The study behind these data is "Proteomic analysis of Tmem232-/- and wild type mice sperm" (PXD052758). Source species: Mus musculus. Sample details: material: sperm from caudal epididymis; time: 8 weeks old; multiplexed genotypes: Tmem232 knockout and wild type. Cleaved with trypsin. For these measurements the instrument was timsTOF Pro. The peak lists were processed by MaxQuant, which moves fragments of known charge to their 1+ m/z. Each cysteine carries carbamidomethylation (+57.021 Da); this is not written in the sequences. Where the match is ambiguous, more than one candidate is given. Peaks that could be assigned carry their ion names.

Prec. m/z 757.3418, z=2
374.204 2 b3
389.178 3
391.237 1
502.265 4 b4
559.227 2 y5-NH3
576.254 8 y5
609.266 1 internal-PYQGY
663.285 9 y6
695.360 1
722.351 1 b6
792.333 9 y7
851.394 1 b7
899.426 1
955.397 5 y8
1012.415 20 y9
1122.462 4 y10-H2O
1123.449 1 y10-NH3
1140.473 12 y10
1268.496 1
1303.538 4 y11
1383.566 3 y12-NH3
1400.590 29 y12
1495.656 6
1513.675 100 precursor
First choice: LPYQGYESPCSGR, probability 99%
Theoretical neutral mass: 1512.6667 Da | Precursor error: +1.5 ppm | Share of listed intensity explained: 94% | Bond coverage: 8 of 12 | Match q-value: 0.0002 | Observed mass: 1512.669 Da | Order not shown by the fragments: P9-R13